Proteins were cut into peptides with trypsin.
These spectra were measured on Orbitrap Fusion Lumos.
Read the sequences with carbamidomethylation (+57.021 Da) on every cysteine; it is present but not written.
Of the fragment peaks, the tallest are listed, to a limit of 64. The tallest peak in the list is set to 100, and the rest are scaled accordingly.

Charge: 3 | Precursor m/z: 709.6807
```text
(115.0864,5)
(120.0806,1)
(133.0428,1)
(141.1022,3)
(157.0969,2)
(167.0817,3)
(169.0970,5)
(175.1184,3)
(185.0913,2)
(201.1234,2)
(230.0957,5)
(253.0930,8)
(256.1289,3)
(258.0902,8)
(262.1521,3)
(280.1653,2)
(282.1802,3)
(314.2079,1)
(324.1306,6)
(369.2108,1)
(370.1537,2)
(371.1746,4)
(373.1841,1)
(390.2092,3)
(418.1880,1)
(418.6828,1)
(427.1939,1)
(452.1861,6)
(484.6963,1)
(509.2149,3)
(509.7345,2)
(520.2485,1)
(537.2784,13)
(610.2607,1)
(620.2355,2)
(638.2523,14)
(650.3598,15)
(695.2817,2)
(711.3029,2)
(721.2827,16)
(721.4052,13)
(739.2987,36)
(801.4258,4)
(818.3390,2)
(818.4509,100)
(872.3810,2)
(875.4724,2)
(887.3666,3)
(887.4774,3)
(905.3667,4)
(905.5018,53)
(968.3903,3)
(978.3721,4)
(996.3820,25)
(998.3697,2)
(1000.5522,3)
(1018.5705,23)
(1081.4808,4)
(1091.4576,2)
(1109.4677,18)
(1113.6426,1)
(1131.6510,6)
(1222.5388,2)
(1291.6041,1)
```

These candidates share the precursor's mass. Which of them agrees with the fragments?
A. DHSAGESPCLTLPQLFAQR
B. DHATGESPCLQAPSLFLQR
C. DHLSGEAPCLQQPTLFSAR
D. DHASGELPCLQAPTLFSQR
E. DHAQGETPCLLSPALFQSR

Select E (DHAQGETPCLLSPALFQSR).

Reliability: 0.99
Peak identities: imm. F = 120.0806 | imm. C(cam) = 133.0428 | internal-PA-CO = 141.1022 | internal-SP-CO = 157.0969 | internal-SP-H2O = 167.0817 | internal-PA = 169.0970 | y1 = 175.1184 | internal-SP = 185.0913 | internal-LS = 201.1234 | internal-PC-CO = 230.0957 | b2 = 253.0930 | internal-SPA = 256.1289 | internal-PC = 258.0902 | y2 = 262.1521 | internal-PAL = 282.1802 | internal-LLS = 314.2079 | b3 = 324.1306 | internal-LSPA = 369.2108 | b7²⁺ = 370.1537 | internal-PCL = 371.1746 | y3-NH3 = 373.1841 | y3 = 390.2092 | b8²⁺ = 418.6828 | b4 = 452.1861 | b5 = 509.2149 | y4-NH3 = 520.2485 | y4 = 537.2784 | a6 = 610.2607 | b6-H2O = 620.2355 | b6 = 638.2523 | y5 = 650.3598 | a7 = 711.3029 | b7-H2O = 721.2827 | y6 = 721.4052 | b7 = 739.2987 | y7-NH3 = 801.4258 | b8-H2O = 818.3390 | y7 = 818.4509 | y8-H2O = 887.4774 | a9 = 968.3903 | b9-H2O = 978.3721 | b9 = 996.3820 | y9-H2O = 1000.5522 | y9 = 1018.5705 | b10-H2O = 1091.4576 | b10 = 1109.4677 | y10-H2O = 1113.6426 | y10 = 1131.6510 | b11 = 1222.5388